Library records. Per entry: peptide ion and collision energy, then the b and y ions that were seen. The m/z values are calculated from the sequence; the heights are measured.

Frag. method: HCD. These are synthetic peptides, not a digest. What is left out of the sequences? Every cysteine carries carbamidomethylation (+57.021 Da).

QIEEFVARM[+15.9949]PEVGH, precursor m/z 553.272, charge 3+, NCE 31
156.077, 100.00 = y1
213.098, 64.26 = y2
242.150, 12.01 = b2
269.635, 3.60 = y5²⁺
312.167, 22.33 = y3
371.193, 2.10 = b3
421.203, 10.98 = y7²⁺
441.209, 3.16 = y4
456.721, 58.54 = y8²⁺
500.235, 0.92 = b4
506.256, 50.78 = y9²⁺
538.262, 21.28 = y5
579.790, 63.23 = y10²⁺
644.311, 38.38 = y11²⁺
685.297, 3.72 = y6
708.832, 59.57 = y12²⁺
751.869, 2.41 = b13²⁺
765.375, 4.45 = y13²⁺
841.398, 2.23 = y7
912.436, 5.83 = y8
1011.504, 2.82 = y9
1158.572, 0.88 = y10

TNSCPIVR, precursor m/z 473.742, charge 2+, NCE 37
175.119, 100.00 = y1
216.098, 23.63 = b2
242.666, 6.72 = y4²⁺
274.187, 10.51 = y2
303.130, 14.32 = b3
387.271, 5.33 = y3
484.324, 80.27 = y4
644.355, 15.97 = y5
731.387, 49.12 = y6
845.430, 6.68 = y7

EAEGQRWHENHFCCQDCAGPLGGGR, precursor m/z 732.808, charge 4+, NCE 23
175.119, 9.29 = y1
278.664, 65.77 = y6²⁺
289.162, 11.53 = y3
307.174, 38.89 = y7²⁺
346.183, 50.78 = y4
422.708, 5.51 = y9²⁺
459.267, 18.23 = y5
556.320, 72.12 = y6
613.342, 100.00 = y7
684.379, 50.39 = y8
695.608, 47.22 = b16³⁺
748.951, 40.45 = b17³⁺
772.630, 30.00 = b18³⁺
791.637, 56.01 = b19³⁺
841.350, 10.03 = b13²⁺
844.409, 15.04 = y9
959.436, 7.75 = y10
1042.908, 18.04 = b16²⁺
1122.923, 9.20 = b17²⁺
1158.442, 24.71 = b18²⁺
1186.953, 31.03 = b19²⁺

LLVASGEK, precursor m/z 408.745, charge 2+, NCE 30
147.113, 27.25 = y1
227.175, 34.42 = b2
276.155, 15.62 = y2
333.177, 8.77 = y3
420.209, 21.36 = y4
491.246, 36.84 = y5
590.314, 100.00 = y6
703.398, 26.27 = y7

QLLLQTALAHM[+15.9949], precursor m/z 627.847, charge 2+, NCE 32
166.053, 19.56 = y1
242.150, 100.00 = b2
303.112, 95.51 = y2
355.234, 90.77 = b3
374.149, 56.84 = y3
394.192, 3.86 = y7²⁺
450.734, 2.95 = y8²⁺
468.318, 9.25 = b4
487.233, 35.30 = y4
507.276, 1.28 = y9²⁺
545.324, 5.37 = b10²⁺
558.270, 40.31 = y5
659.318, 94.14 = y6
768.461, 1.43 = b7
787.377, 63.09 = y7
900.461, 70.95 = y8
1013.545, 60.55 = y9
1126.629, 5.11 = y10

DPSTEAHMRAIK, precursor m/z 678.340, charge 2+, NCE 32
147.113, 8.39 = y1
213.087, 7.97 = b2
260.197, 2.04 = y2
300.119, 6.41 = b3
331.234, 3.55 = y3
378.221, 1.96 = y6²⁺
413.739, 2.87 = y7²⁺
478.261, 2.75 = y8²⁺
487.335, 5.78 = y4
513.227, 7.65 = b9²⁺
528.785, 10.77 = y9²⁺
530.209, 3.31 = b5
548.746, 12.16 = b10²⁺
572.301, 12.13 = y10²⁺
601.246, 1.82 = b6
605.288, 6.67 = b11²⁺
618.376, 11.15 = y5
620.827, 100.00 = y11²⁺
738.305, 2.25 = b7
755.435, 18.93 = y6
826.472, 20.00 = y7
869.346, 1.85 = b8
955.514, 13.81 = y8
1056.562, 14.76 = y9
1096.484, 3.24 = b10
1143.594, 15.61 = y10
1209.568, 3.43 = b11

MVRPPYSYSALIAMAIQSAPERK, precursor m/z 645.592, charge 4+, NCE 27
147.113, 18.47 = y1
387.217, 14.12 = b3
416.213, 10.47 = b7²⁺
497.744, 13.96 = b8²⁺
500.283, 17.16 = y9²⁺
500.285, 17.16 = y14³⁺
529.309, 29.83 = y4
541.260, 22.74 = b9²⁺
565.803, 29.57 = y10²⁺
601.322, 88.28 = y11²⁺
657.864, 100.00 = y12²⁺
714.406, 65.62 = y13²⁺
749.924, 52.15 = y14²⁺
793.440, 58.11 = y15²⁺
815.437, 27.08 = y7
831.418, 42.19 = b7
1152.551, 20.75 = b10

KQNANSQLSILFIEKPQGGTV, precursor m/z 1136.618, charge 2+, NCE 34
257.161, 3.38 = b2
371.204, 5.08 = b3
442.241, 3.56 = b4
461.235, 3.34 = y5
556.284, 6.37 = b5
558.288, 100.00 = y6
643.316, 6.92 = b6
686.383, 35.06 = y7
771.374, 9.52 = b7
815.426, 15.62 = y8
884.458, 9.23 = b8
928.510, 9.27 = y9
971.490, 6.76 = b9
1072.571, 4.83 = y20²⁺
1075.578, 10.49 = y10
1084.575, 11.77 = b10
1188.662, 6.26 = y11
1197.659, 10.24 = b11
1344.727, 3.54 = b12
1388.778, 4.19 = y13

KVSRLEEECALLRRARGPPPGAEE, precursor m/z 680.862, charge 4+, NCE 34
148.060, 100.00 = y1
228.171, 3.22 = b2
277.103, 6.02 = y2
357.219, 4.11 = b6²⁺
471.304, 4.82 = b4
502.214, 8.32 = y5
566.277, 4.55 = b9²⁺
583.977, 22.42 = y16³⁺
599.267, 6.47 = y6
626.992, 15.34 = y17³⁺
656.702, 7.55 = b16³⁺
658.337, 5.40 = b11²⁺
670.006, 21.32 = y18³⁺
675.709, 14.91 = b17³⁺
696.320, 9.11 = y7
713.430, 9.91 = b6
740.411, 10.60 = b19³⁺
791.769, 42.91 = b21³⁺
795.447, 21.67 = y15²⁺
815.448, 57.89 = b22³⁺
831.759, 24.89 = y22³⁺
842.473, 12.33 = b7
858.462, 43.63 = b23³⁺
864.782, 28.53 = y23³⁺
875.462, 11.71 = y16²⁺
971.516, 13.70 = b8

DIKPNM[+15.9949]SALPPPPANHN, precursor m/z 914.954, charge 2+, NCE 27
270.120, 9.38 = y2
384.163, 5.05 = y3
552.253, 8.00 = y5
649.305, 17.76 = y6
715.344, 3.99 = b6
736.851, 22.92 = y14²⁺
746.358, 18.12 = y7
800.899, 17.77 = y15²⁺
843.411, 100.00 = y8
848.927, 18.40 = b16²⁺
857.441, 21.98 = y16²⁺
873.413, 3.25 = b8
956.495, 5.09 = y9
986.498, 27.25 = b9
1083.550, 3.62 = b10
1180.603, 3.47 = b11
1472.695, 4.72 = y14

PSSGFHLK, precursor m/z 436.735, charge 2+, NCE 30
147.113, 100.00 = y1
185.092, 25.05 = b2
260.197, 22.49 = y2
272.124, 5.49 = b3
307.140, 15.22 = b6²⁺
363.682, 7.82 = b7²⁺
397.256, 9.48 = y3
613.273, 16.17 = b6
688.378, 41.38 = y6
775.410, 93.90 = y7

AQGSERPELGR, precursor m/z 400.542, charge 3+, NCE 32
175.119, 4.36 = y1
200.103, 6.90 = b2
232.140, 1.45 = y2
257.124, 0.54 = b3
286.164, 1.57 = y5²⁺
345.224, 4.60 = y3
364.214, 6.62 = y6²⁺
428.735, 2.77 = y7²⁺
472.251, 6.88 = y8²⁺
474.267, 1.04 = y4
500.762, 100.00 = y9²⁺
564.791, 7.81 = y10²⁺
571.320, 9.54 = y5

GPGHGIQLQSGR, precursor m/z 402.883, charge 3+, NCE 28
155.081, 3.53 = b2
160.090, 1.37 = y3²⁺
175.119, 9.30 = y1
212.103, 0.76 = b3
224.119, 3.67 = y4²⁺
232.140, 11.95 = y2
260.137, 7.02 = b6²⁺
280.661, 5.29 = y5²⁺
319.172, 100.00 = y3
324.167, 16.28 = b7²⁺
344.690, 1.80 = y6²⁺
349.162, 6.59 = b4
380.709, 10.39 = b8²⁺
406.183, 3.24 = b5
444.738, 1.69 = b9²⁺
447.231, 95.51 = y4
498.273, 1.27 = y9²⁺
519.267, 20.28 = b6
526.783, 5.38 = y10²⁺
560.315, 56.01 = y5
647.326, 42.80 = b7
688.374, 4.34 = y6
760.410, 12.37 = b8
858.479, 2.11 = y8

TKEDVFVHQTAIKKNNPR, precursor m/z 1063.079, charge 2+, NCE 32
230.150, 40.77 = b2
272.172, 30.69 = y2
359.193, 15.06 = b3
386.215, 16.53 = y3
474.219, 49.22 = b4
500.258, 34.35 = y4
573.288, 27.78 = b5
628.353, 39.55 = y5
653.871, 52.93 = y11²⁺
720.356, 35.16 = b6
756.448, 58.30 = y6
776.939, 32.42 = y13²⁺
819.425, 34.11 = b7
826.473, 22.73 = y14²⁺
869.532, 22.75 = y7
883.987, 12.93 = y15²⁺
940.569, 37.92 = y8
948.508, 19.63 = y16²⁺
956.484, 38.06 = b8
1041.616, 100.00 = y9